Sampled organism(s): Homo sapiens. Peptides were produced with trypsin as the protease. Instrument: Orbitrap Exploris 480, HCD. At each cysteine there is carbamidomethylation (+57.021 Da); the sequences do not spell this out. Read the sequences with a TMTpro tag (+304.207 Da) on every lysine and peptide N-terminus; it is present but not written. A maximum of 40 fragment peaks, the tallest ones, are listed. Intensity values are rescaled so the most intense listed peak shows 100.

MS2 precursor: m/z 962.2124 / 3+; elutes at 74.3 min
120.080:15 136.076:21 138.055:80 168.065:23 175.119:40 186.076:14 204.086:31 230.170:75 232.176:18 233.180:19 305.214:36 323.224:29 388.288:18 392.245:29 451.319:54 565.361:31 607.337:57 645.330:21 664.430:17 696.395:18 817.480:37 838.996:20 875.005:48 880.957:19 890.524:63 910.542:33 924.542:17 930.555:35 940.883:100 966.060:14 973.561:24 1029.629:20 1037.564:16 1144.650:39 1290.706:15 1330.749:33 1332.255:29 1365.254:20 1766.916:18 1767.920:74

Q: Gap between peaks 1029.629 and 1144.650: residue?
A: Spacing 115.021 -> aspartate (D), residue mass 115.027.

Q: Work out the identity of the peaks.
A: [(451.319, "y1"), (565.361, "y2"), (664.430, "y3"), (890.524, "y5"), (1037.564, "y6"), (392.245, "b1"), (607.337, "b3"), (817.480, "b5"), (930.555, "b6"), (1029.629, "b7"), (1144.650, "b8"), (875.005, "b11^2"), (924.542, "b12^2"), (973.561, "y6-CH4SO"), (940.883, "precursor-CH4SO^3"), (305.214, "tag ion")]

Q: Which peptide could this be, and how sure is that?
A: SNTPILVDGKDVM(ox)PEVNK (confident)

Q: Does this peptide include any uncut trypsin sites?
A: Count: 1. Location: after K10.